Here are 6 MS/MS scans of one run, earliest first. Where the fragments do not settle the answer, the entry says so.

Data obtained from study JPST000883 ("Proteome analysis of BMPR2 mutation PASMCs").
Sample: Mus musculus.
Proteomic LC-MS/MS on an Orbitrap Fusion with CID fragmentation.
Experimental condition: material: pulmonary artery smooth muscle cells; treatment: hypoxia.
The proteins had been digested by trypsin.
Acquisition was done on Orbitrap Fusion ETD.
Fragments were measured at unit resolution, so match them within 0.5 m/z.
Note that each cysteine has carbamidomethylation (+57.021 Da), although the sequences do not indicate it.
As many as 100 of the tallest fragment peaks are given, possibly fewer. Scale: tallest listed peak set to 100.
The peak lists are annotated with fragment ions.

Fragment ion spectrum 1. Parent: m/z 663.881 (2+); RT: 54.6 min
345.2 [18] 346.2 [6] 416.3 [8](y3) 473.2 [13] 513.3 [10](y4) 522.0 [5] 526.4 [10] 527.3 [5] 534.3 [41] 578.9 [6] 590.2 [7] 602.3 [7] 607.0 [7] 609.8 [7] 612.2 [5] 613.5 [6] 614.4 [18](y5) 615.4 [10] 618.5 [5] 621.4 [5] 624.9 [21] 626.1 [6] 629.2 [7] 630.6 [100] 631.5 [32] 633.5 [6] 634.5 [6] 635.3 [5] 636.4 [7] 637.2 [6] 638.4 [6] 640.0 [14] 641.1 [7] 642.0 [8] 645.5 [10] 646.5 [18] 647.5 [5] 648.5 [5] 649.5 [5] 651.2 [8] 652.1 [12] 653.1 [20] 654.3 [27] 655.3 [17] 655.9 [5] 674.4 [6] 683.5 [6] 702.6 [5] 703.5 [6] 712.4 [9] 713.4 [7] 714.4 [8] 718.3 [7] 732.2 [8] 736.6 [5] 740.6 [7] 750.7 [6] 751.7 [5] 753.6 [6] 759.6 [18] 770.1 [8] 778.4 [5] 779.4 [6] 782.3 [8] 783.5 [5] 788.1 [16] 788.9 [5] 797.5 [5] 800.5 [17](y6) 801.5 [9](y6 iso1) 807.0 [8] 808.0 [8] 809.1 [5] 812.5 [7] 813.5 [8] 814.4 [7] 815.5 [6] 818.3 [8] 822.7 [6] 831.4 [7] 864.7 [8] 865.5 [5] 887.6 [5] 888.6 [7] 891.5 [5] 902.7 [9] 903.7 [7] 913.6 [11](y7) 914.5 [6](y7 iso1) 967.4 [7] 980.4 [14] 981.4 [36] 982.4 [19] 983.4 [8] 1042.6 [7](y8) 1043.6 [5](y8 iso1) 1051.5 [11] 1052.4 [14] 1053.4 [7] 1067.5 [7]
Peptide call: NGLELWTPLRK
ID confidence: fairly confident, 90%
Not ruled out: n/a
Mods: none
Matched intensity: 9%
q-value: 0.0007
Precursor neutral mass: 1325.747 Da
Stretches of unproven order: N1-L3, L9-K11

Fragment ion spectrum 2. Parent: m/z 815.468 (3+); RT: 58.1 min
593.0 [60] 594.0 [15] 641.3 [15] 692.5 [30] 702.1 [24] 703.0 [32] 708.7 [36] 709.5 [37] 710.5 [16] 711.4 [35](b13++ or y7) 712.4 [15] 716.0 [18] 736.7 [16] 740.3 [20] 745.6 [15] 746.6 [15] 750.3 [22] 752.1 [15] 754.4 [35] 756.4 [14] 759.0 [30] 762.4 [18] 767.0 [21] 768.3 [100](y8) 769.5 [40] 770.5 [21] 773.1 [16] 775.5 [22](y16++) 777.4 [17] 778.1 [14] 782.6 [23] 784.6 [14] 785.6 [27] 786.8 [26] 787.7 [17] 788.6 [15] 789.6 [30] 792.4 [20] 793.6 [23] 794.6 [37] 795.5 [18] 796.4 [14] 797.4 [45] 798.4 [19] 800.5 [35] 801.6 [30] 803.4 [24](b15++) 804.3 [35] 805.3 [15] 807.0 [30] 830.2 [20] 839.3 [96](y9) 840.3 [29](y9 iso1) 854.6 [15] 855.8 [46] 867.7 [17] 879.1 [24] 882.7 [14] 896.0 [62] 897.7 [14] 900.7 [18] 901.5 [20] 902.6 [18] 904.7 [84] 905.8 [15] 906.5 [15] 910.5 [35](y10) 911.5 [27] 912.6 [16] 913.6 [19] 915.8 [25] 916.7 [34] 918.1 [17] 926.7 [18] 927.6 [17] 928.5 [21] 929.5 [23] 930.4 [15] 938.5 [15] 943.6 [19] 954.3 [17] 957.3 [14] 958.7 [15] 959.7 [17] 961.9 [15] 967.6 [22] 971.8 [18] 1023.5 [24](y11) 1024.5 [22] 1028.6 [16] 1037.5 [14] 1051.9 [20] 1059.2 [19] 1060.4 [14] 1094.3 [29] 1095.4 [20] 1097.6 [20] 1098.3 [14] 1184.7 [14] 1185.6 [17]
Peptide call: EKPGRDVLEPTQALAAGAVPILAK
ID confidence: fairly confident, 90%
Not ruled out: n/a
Mods: none
Matched intensity: 15%
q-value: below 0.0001
Precursor neutral mass: 2443.382 Da
Stretches of unproven order: E1-L8, E9-A13, G17-K24

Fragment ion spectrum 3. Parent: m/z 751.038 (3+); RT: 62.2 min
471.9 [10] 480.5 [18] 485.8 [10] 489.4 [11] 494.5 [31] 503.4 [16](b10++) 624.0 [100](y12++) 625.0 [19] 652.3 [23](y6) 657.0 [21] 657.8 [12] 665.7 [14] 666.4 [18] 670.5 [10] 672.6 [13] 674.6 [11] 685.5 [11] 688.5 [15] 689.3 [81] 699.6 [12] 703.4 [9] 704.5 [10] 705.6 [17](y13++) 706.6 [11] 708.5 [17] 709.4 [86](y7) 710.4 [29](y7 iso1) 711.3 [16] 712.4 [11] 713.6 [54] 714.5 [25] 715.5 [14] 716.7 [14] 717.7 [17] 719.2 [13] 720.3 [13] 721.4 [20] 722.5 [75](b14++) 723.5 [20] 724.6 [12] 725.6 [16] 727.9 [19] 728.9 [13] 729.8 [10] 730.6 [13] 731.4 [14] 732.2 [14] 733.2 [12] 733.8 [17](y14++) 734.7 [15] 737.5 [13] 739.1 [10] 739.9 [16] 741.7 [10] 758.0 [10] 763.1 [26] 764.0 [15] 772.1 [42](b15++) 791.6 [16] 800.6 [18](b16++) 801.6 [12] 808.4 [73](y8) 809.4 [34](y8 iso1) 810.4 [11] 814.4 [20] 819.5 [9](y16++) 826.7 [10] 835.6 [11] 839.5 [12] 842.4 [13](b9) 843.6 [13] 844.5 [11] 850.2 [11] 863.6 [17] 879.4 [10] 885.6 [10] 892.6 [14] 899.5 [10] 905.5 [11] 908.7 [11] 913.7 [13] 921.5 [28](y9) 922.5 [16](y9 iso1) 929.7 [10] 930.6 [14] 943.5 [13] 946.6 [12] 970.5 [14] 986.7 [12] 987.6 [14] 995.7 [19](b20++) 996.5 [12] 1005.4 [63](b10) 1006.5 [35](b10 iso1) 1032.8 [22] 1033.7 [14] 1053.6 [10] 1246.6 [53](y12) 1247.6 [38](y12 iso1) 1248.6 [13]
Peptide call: GGRDLDGNGYPDLIVGSFGVDK
ID confidence: fairly confident, 90%
Not ruled out: n/a
Mods: none
Matched intensity: 40%
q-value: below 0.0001
Precursor neutral mass: 2250.092 Da
Stretches of unproven order: G1-D6, G7-N8, P11-L13, S17-V20, D21-K22

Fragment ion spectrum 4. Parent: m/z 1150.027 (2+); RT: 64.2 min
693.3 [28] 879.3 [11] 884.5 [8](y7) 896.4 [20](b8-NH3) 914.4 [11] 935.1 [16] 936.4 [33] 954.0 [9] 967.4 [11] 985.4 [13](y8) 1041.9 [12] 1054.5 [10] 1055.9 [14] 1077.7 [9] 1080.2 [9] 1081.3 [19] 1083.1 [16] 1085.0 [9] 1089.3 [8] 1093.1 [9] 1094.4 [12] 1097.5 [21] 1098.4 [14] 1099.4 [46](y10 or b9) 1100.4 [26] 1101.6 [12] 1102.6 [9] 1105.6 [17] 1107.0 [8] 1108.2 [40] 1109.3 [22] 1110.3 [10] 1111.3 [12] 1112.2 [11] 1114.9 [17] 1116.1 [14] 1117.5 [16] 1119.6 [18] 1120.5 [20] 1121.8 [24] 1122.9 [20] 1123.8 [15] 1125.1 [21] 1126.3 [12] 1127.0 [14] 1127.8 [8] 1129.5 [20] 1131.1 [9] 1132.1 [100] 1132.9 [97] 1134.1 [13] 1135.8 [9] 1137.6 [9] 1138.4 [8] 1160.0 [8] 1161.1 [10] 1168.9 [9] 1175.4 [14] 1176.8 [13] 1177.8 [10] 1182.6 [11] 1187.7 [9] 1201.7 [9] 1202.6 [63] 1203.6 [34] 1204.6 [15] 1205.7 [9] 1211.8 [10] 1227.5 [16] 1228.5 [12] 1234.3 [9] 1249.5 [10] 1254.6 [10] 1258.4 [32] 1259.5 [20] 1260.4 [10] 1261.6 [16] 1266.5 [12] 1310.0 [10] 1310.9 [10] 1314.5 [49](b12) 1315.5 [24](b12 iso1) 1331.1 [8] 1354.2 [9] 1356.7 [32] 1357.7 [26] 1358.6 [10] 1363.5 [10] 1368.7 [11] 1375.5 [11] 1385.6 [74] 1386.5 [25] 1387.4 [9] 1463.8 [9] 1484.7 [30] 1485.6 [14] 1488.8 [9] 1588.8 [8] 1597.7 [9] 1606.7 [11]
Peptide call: WEVAAERAWTGGTESEMFNK
ID confidence: tentative, 60%
Not ruled out: n/a
Precursor neutral mass: 2298.039 Da

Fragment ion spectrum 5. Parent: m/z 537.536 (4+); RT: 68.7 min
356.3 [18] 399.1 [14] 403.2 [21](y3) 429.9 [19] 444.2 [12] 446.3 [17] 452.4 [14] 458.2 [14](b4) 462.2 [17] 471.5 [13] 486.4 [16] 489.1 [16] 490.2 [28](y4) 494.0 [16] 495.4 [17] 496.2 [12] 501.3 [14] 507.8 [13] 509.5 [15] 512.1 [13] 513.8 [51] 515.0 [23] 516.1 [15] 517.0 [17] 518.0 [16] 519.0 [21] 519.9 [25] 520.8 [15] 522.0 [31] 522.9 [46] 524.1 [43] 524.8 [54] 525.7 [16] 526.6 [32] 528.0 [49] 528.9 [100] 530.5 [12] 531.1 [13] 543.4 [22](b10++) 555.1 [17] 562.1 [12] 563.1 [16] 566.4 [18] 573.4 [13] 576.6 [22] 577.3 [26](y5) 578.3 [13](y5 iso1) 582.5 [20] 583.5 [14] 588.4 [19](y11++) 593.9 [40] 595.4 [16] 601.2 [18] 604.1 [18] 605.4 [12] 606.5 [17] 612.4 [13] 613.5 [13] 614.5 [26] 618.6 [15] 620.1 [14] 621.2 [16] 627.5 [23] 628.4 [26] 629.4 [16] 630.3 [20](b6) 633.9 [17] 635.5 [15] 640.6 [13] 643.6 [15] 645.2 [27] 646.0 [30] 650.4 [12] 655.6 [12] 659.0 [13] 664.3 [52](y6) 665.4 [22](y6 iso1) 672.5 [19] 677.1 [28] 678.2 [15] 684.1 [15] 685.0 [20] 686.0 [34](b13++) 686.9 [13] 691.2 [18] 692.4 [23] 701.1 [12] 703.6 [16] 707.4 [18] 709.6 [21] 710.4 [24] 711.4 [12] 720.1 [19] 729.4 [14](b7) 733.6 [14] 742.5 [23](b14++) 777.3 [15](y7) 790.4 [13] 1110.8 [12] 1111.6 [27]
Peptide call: KVETATVENIGDLLSSSIDR
ID confidence: confident, 99%
Not ruled out: n/a
Mods: none
Matched intensity: 16%
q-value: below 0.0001
Precursor neutral mass: 2146.115 Da
Stretches of unproven order: K1-T4, A5-T6, E8-N9, G11-L13, I18-R20

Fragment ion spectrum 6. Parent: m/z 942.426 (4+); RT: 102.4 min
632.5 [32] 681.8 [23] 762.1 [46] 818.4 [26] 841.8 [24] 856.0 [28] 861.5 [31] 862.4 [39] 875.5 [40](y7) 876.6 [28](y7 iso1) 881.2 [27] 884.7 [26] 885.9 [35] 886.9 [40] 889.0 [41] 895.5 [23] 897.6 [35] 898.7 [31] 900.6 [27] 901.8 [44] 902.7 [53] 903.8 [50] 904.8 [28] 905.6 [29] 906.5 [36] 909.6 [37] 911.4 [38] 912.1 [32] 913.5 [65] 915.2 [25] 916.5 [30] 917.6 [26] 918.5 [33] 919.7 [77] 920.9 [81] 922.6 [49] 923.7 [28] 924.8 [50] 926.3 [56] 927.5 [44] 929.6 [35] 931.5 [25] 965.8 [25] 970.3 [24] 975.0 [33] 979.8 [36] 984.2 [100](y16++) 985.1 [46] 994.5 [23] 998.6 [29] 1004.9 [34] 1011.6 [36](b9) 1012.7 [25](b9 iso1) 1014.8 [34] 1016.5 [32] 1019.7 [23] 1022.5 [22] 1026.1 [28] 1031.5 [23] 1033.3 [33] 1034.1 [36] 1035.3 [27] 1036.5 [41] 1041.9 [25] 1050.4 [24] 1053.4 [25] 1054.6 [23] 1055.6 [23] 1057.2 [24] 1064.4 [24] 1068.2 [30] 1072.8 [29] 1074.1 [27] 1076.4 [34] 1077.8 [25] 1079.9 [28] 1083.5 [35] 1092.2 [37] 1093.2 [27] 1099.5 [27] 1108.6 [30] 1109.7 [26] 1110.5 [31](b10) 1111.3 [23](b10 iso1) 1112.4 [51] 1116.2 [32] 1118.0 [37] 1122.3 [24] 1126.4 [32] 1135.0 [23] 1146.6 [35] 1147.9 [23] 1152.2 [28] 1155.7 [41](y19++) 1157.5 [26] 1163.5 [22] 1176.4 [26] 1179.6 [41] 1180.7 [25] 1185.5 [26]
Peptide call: FGSSEIYNIVEAFDEVEDSLCVPQYNRDGEER
ID confidence: fairly confident, 90%
Not ruled out: n/a
Mods: only the fixed ones
Matched intensity: 10%
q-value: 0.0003
Precursor neutral mass: 3765.675 Da
Stretches of unproven order: F1-I9, E11-F13, D14-V16, E17-Y25, N26-R32